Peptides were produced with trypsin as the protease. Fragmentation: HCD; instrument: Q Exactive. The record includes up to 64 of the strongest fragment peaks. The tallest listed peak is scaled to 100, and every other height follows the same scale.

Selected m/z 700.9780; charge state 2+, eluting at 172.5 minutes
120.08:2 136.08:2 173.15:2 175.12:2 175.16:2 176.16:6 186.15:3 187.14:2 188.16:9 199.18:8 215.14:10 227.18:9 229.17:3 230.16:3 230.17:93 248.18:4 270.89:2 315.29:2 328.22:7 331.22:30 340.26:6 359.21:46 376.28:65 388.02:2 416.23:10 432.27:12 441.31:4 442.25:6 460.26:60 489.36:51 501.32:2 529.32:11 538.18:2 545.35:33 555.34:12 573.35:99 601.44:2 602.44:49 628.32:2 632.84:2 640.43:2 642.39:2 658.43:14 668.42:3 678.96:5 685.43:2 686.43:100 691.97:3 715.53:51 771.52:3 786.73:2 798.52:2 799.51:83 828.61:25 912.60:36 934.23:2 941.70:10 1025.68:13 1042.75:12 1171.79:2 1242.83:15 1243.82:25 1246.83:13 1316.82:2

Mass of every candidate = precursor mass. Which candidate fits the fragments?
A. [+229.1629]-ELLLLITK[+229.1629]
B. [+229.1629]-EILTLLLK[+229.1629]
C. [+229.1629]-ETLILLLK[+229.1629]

[+229.1629]-ETLILLLK[+229.1629], option C. Count of matched b and y ions: 4 for A, 10 for B and 14 for C.

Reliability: 0.99
Fragment ions:
* 376.28 = y1
* 489.36 = y2
* 602.44 = y3
* 715.53 = y4
* 828.61 = y5
* 941.70 = y6
* 1042.75 = y7
* 359.21 = b1
* 460.26 = b2
* 573.35 = b3
* 686.43 = b4
* 799.51 = b5
* 912.60 = b6
* 1025.68 = b7
* 442.25 = b2-H2O
* 555.34 = b3-H2O
* 668.42 = b4-H2O
* 331.22 = a1
* 432.27 = a2
* 545.35 = a3
* 658.43 = a4
* 771.52 = a5
* 691.97 = precursor-H2O^2
* 187.14 = internal TL-CO
* 199.18 = internal LI-CO
* 215.14 = internal TL
* 227.18 = internal LI
* 328.22 = internal TLI
* 340.26 = internal LIL
* 441.31 = internal TLIL
* 230.17 = tag ion